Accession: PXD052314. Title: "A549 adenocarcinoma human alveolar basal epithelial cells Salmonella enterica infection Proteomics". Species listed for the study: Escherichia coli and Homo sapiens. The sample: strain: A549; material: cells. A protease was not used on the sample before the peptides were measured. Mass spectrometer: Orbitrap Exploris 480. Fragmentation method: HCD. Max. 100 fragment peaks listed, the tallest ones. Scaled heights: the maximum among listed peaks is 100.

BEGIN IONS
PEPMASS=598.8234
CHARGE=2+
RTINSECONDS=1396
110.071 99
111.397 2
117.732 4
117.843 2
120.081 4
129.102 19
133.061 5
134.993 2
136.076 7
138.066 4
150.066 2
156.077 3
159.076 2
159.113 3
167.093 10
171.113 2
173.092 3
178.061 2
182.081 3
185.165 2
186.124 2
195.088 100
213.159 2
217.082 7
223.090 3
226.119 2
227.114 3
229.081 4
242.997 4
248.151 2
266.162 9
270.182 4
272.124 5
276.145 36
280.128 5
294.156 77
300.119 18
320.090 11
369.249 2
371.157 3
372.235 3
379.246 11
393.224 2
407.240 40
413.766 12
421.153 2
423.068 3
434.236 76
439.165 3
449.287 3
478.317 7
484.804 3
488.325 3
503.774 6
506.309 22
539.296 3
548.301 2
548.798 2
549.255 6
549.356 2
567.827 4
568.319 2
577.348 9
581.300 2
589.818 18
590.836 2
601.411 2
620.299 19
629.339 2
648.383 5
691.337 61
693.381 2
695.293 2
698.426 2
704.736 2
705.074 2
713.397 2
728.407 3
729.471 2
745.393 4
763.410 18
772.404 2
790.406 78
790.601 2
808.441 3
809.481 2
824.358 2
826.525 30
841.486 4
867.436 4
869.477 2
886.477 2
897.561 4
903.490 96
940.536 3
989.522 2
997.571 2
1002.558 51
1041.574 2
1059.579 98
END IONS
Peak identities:
- 434.24: y4
- 620.30: y6 +AD
- 691.34: y7 +A
- 790.41: y8 +V
- 903.49: y9 +I
- 1002.56: y10 +V
- 1059.58: y11 +G
- 195.09: b2 +HG
- 294.16: b3 +V
- 407.24: b4 +I
- 506.31: b5 +V
- 577.35: b6 +A
- 648.38: b7 +A
- 763.41: b8 +D
- 503.77: b10^2 +SR
- 539.30: b11^2 +A
- 173.09: y2-H2O
- 1041.57: y11-H2O
- 276.15: b3-H2O
- 745.39: b8-H2O
- 989.52: b10-NH3
- 167.09: a2
- 266.16: a3
- 379.25: a4
- 478.32: a5
- 589.82: parent-H2O^2
- 171.11: internal VA
- 185.17: internal VI-CO
- 213.16: internal VI
- 270.18: internal GVI
- 369.25: internal GVIV
- 110.07: immonium H
Sequence: HGVIVAADSRAT
Match confidence: 99%
Runners-up: none
Formula: C50H85N17O17; Monoisotopic mass: 1195.6309 Da; Error: +1.1 ppm; Source protein: Proteasome subunit beta type-5 (PSMB5, P28074); Organism: Homo sapiens; Residues whose order the peaks leave open: S9-R10